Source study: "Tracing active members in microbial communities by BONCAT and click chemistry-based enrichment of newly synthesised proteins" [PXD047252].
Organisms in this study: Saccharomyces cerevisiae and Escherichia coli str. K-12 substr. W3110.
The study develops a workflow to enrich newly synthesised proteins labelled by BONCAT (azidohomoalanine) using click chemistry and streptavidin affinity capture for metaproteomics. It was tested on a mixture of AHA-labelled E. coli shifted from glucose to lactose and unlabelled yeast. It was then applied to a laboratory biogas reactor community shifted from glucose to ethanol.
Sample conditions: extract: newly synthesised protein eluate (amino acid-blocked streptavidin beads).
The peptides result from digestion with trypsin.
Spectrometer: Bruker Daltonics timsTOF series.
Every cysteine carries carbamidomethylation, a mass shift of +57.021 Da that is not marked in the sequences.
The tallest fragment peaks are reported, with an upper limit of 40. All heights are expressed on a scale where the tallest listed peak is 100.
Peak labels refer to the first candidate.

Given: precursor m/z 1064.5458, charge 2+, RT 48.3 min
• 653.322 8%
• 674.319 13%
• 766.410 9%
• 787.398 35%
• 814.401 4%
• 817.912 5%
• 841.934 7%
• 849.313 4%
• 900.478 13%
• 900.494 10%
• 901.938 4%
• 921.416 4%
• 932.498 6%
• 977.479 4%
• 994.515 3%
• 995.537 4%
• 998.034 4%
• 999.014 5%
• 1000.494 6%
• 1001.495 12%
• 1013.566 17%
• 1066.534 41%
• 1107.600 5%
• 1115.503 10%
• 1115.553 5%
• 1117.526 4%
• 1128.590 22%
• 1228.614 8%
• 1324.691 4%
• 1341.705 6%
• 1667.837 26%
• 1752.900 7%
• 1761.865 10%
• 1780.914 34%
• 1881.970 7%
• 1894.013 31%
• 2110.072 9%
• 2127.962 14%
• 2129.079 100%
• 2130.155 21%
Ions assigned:
y9 1000.494
y10 1115.503
y11 1228.614
y12 1341.705
y18++ 999.014
b6 674.319
b7 787.398
b8 900.478
b9 1013.566
b10 1128.590
b16 1780.914
b17 1894.013
b18++ 998.034
int(PVNQDV) 653.322
First choice: MKDDAIIILDPVNQDVITD (prob. 0.99)
Mass error: +0.1 ppm; Explained intensity: 39%; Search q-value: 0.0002; Protein: Aspartate-semialdehyde dehydrogenase (asd, P0A9R0); Protein positions: 103-121; Species: Escherichia coli; Observed mass: 2127.077 Da; Order taken from the database: K2-I6, P11-V16